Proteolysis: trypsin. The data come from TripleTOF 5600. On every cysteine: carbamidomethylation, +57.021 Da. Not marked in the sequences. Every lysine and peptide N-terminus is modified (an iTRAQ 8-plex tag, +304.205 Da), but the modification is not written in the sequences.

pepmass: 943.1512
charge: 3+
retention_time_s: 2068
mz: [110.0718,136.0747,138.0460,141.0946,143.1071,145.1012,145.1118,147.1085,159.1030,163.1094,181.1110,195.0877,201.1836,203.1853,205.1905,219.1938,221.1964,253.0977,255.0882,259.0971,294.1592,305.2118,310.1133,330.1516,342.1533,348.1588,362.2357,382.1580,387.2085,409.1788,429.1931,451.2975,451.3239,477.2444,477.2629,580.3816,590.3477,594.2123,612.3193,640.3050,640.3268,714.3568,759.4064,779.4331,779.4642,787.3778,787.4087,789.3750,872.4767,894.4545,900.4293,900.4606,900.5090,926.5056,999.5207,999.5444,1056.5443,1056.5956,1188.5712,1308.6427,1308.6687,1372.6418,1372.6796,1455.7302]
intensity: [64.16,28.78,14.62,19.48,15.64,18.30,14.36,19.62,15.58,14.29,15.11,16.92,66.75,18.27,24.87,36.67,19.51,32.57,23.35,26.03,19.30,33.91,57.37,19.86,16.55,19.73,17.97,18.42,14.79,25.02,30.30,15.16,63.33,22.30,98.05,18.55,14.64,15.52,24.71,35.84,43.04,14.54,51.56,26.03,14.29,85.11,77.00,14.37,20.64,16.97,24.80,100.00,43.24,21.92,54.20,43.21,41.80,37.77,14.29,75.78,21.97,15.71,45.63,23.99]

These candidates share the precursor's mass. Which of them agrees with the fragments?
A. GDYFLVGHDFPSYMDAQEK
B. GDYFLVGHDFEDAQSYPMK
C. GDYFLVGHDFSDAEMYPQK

A. In terms of matched b and y ions, the counts are 12 for A, 10 for B and 10 for C.

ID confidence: 99%
Matched peaks:
  451.3239 y1
  779.4642 y4
  1188.5712 y7
  1372.6796 y9
  362.2357 b1
  477.2629 b2
  640.3268 b3
  787.3778 b4
  900.4606 b5
  999.5444 b6
  1308.6427 b9
  1455.7302 b10
  612.3193 a3
  294.1592 int. VGH
  310.1133 int. GHD
  348.1588 int. PSY
  110.0718 imm(H)
  136.0747 imm(Y)
  305.2118 tag ion